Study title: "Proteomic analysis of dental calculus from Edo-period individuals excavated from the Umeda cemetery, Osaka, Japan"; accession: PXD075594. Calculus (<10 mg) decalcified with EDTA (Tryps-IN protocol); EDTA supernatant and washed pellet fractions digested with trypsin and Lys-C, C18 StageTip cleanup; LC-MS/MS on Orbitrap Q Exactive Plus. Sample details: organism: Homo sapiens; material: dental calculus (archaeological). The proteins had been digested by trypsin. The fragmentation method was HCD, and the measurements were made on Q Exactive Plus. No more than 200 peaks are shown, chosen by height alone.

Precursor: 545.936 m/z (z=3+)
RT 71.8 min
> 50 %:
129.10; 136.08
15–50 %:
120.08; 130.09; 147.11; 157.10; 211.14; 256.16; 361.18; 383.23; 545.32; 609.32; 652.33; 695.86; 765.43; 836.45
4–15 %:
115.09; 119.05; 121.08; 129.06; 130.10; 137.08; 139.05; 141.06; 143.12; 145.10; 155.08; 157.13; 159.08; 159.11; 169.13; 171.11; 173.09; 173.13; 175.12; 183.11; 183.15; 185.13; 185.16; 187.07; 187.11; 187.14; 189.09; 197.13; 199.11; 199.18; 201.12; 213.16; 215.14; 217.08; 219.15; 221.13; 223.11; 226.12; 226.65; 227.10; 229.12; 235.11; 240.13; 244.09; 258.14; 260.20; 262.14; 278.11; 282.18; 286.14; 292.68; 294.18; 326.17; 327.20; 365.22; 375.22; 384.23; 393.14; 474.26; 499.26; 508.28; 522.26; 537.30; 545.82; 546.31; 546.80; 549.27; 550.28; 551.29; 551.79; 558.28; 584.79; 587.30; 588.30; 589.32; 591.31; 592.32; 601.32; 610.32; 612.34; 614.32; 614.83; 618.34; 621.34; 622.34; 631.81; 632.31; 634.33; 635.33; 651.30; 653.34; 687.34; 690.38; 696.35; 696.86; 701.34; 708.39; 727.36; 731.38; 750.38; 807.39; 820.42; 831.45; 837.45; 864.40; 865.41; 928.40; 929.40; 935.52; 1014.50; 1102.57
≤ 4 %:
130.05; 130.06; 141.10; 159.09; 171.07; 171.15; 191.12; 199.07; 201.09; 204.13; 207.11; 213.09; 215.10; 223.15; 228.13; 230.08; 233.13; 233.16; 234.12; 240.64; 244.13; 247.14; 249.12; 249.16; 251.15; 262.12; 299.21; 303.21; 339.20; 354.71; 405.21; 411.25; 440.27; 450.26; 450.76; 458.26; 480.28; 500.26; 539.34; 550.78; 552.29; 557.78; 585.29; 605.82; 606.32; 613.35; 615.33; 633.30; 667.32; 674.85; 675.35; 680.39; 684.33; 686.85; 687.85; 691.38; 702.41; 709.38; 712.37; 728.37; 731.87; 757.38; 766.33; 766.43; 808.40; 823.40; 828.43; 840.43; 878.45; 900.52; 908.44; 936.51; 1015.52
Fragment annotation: y1 +K at 147.11, y2 +D at 262.14, y3 +L at 375.22, y4 +M(ox) at 522.26, y5 +E at 651.30, y7 +YN at 928.40, b2 +PI at 211.14, b3 +A at 282.18, b4 +T at 383.23, b5 +P at 480.28, b6 +E at 609.32, b7 +V at 708.39, y1-H2O at 129.10, y1-NH3 at 130.09, y2-H2O at 244.13, y4-CH4SO at 458.26, y5-CH4SO at 587.30, y6-CH4SO at 701.34, y7-CH4SO at 864.40, b4-H2O at 365.22, b6-H2O at 591.31, b7-H2O at 690.38, a2 at 183.15, a7 at 680.39, internal-PEV at 326.17, imm(Y) at 136.08, imm(Y) isotope at 137.08, b4 isotope at 384.23, b6 isotope at 610.32, b7-H2O isotope at 691.38, y7-CH4SO isotope at 865.41, y7 isotope at 929.40
Interpretation: PIATPEVYNEM(ox)LDK
Est. probability: 0.99
Calculated monoisotopic mass: 1634.7862 Da | Precursor neutral mass: 1634.786 Da